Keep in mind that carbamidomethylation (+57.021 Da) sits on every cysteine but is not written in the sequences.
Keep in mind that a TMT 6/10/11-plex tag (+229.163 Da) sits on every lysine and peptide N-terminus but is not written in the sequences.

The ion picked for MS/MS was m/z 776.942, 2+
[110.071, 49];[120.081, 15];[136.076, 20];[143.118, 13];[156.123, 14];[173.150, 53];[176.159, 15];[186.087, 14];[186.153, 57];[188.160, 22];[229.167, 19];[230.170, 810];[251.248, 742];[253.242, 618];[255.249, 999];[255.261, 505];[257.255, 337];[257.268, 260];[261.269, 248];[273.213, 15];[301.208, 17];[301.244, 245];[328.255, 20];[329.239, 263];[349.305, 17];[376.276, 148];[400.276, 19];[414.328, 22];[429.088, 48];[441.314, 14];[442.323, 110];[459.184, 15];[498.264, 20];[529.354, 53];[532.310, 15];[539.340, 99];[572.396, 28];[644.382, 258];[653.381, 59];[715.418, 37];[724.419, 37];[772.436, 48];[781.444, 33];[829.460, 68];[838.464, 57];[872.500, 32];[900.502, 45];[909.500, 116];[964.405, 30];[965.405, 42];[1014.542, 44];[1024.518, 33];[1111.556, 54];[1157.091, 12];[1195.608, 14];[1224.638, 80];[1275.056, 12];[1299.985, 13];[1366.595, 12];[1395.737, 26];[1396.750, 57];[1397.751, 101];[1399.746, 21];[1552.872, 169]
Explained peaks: immonium Y 136.076, internal-AGG 186.087, intact tag 230.170, a_1 301.244, b_1 329.239, y_1 376.276, a_2 414.328, b_2 442.323, b_3 529.354, y_2 539.340, b_4 644.382, y_3 653.381, b_5 715.418, y_4 724.419, b_6 772.436, y_5 781.444, b_7 829.460, y_6 838.464, a_8 872.500, b_8 900.502, y_7 909.500, b_9 1014.542, y_8 1024.518, y_9 1111.556, y_10 1224.638, p 1552.872
Best match: VLSDAGGANYK, very high
Modifications: only the fixed ones; Chemical formula: C63[13C]8H115N15[15N]2O21; Intensity explained: 39%; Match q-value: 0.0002; Residues whose order the peaks leave open: none

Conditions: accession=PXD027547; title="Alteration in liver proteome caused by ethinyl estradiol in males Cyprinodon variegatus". The analysed material came from Cyprinodon variegatus. Experimental condition: run type: fraction series; material: liver; sex: male; TMT mix: 5 ethinyl estradiol 100 ng/L pools and 5 solvent control (DMSO) pools; time: 7 days exposure. Peptides were generated by digestion with trypsin. Instrument | LTQ Orbitrap Elite.